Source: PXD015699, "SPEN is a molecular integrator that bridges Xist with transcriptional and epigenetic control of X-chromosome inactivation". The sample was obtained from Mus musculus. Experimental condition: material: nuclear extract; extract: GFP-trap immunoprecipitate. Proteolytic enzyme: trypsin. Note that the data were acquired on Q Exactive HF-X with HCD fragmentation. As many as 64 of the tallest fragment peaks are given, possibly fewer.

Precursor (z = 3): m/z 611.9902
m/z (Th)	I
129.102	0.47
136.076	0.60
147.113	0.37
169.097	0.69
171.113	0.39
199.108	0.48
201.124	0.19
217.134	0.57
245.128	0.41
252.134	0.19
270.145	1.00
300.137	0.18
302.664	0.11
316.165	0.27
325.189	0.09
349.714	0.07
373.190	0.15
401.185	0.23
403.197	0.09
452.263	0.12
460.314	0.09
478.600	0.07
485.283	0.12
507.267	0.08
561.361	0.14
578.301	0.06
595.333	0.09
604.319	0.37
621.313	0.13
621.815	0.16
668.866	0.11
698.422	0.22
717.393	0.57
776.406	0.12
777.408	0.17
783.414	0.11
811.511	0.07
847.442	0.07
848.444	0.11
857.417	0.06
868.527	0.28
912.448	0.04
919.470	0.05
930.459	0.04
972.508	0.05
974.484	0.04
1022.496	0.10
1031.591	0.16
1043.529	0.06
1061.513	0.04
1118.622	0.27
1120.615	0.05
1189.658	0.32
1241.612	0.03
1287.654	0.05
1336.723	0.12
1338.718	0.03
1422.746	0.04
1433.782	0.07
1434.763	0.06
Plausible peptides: {"TPAMPFASYGLHTSLLK": 0.99}
Formula: C85H132N20O23S
Theoretical neutral mass: 1832.9495 Da
Mass error: -0.4 ppm
Bonds covered: 13 of 16
Species: Mus musculus
Order taken from the database: T1-P2, S14-L16
Ion assignments: 147.11 [y1] | 460.31 [y4] | 561.36 [y5] | 698.42 [y6] | 349.71 [y6^2] | 811.51 [y7] | 868.53 [y8] | 1031.59 [y9] | 1118.62 [y10] | 1189.66 [y11] | 595.33 [y11^2] | 1336.72 [y12] | 668.87 [y12^2] | 1433.78 [y13] | 717.39 [y13^2] | 199.11 [b2] | 270.15 [b3] | 401.19 [b4] | 129.10 [y1-H2O] | 252.13 [b3-H2O] | 171.11 [a2] | 373.19 [a4] | 169.10 [int(PA)] | 201.12 [int(SL)] | 217.13 [int(PF-CO)] | 245.13 [int(PF)] | 300.14 [int(PAM)] | 316.17 [int(PFA)] | 403.20 [int(PFAS)] | 136.08 [imm(Y)]